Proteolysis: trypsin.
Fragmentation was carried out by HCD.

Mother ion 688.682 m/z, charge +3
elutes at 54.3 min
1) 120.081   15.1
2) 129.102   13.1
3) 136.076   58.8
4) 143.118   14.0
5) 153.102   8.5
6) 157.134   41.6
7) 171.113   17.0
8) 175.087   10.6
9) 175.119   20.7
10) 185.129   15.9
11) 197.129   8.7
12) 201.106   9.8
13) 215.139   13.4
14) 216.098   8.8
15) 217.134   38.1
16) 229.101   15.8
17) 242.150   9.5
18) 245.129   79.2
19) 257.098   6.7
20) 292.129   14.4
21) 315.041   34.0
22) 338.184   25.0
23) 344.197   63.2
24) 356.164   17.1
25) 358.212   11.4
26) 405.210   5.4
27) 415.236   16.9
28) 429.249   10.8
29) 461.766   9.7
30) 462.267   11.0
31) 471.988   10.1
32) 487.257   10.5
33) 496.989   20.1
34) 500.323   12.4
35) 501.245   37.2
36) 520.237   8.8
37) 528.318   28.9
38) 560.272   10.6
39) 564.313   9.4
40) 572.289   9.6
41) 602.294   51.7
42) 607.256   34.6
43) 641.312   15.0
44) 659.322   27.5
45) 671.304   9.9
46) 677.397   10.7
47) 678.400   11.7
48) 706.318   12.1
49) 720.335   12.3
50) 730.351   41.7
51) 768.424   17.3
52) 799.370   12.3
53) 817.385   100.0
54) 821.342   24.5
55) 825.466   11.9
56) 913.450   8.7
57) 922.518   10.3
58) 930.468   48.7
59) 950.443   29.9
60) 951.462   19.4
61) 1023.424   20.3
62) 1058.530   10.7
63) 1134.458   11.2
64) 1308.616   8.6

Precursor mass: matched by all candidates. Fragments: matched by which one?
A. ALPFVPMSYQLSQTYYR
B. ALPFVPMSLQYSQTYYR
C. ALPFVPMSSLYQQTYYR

A fits best. Matched b and y ions: 13 for A, 11 for B and 11 for C.

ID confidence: 99%
Labelled peaks:
- imm. F, 120.081
- imm. Y, 136.076
- a2, 157.134
- y1, 175.119
- b2, 185.129
- internal VP, 197.129
- internal PM-28, 201.106
- internal SQ, 216.098
- internal PF-28, 217.134
- internal PM, 229.101
- internal QL, 242.150
- internal PF, 245.129
- internal YQ, 292.129
- y2, 338.184
- internal PFV, 344.197
- internal LPF, 358.212
- internal YQL, 405.210
- b4, 429.249
- a5, 500.323
- y3, 501.245
- b5, 528.318
- internal PFVPM, 572.289
- y4, 602.294
- internal PMSYQ, 607.256
- internal PFVPMS, 659.322
- y11^2, 720.335
- y5, 730.351
- y6-18, 799.370
- y6, 817.385
- y7-17, 913.450
- y7, 930.468
- y8, 1058.530
- y10, 1308.616